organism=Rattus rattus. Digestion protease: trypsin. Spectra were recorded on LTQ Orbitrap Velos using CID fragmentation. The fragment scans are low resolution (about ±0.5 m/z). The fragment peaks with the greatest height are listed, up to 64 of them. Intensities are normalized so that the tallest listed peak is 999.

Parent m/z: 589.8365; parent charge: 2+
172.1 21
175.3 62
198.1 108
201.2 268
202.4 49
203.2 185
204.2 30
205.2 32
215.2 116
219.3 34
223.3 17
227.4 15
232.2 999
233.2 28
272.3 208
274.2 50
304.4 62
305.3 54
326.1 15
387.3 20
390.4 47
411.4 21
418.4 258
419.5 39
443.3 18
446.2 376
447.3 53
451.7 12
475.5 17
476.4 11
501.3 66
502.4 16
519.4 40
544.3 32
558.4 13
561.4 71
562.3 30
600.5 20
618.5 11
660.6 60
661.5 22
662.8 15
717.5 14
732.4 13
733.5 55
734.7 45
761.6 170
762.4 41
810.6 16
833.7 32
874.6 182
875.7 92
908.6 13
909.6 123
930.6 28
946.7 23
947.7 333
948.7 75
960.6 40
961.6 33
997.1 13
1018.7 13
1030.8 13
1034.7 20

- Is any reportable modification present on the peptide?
  Yes. Reportable: an iTRAQ 8-plex tag on the N-terminus.

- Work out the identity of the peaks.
  - 175.3: y1
- 232.2: y2
- 446.2: y4
- 561.4: y5
- 660.6: y6
- 761.6: y7
- 418.4: b1
- 519.4: b2
- 733.5: b4
- 947.7: b6
- 215.2: y2-NH3
- 544.3: y5-NH3
- 272.3: y5-H2O 2+
- 501.3: b2-H2O
- 390.4: a1
- 419.5: b1 isotope
- 447.3: y4 isotope
- 502.4: b2-H2O isotope
- 562.3: y5 isotope
- 661.5: y6 isotope
- 948.7: b6 isotope

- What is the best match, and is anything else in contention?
  (itraq8)-LTVDVDGR
Posterior probability: 99%

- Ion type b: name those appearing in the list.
  b1, b2, b4 and b6.

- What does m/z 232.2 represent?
  The annotation at m/z 232.2 is y2, which stands for the last 2 residues (GR), charge 1+.

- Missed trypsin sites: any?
  It has none.

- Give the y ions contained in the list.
  y1, y2, y4, y5, y6 and y7.